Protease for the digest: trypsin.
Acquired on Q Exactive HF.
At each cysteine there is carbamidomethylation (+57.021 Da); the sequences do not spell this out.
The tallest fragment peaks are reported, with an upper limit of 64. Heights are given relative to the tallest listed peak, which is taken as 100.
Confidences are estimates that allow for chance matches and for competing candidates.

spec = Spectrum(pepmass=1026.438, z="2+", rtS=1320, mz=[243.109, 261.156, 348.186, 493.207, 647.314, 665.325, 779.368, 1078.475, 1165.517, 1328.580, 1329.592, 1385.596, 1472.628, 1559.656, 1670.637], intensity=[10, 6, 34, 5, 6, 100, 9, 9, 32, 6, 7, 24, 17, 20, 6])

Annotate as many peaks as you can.
y(2) 261.156 | y(3) 348.186 | y(6) 665.325 | y(7) 779.368 | y(10) 1078.475 | y(11) 1165.517 | y(12) 1328.580 | y(13) 1385.596 | y(14) 1472.628 | y(15) 1559.656 | b(4) 493.207 | y(6)-H2O 647.314 | int NQ 243.109 | y(12) iso1 1329.592

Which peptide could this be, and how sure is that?
YSNQSSGYSGNQNPGYSNK
Confidence in the match: almost certain

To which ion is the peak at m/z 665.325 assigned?
m/z 665.325 is identified as y(6), representing the last 6 residues (PGYSNK), charge 1+.

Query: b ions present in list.
b4.

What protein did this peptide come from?
Protein FAM98A (100124114, A0A7M7TE83), residues 397 to 415.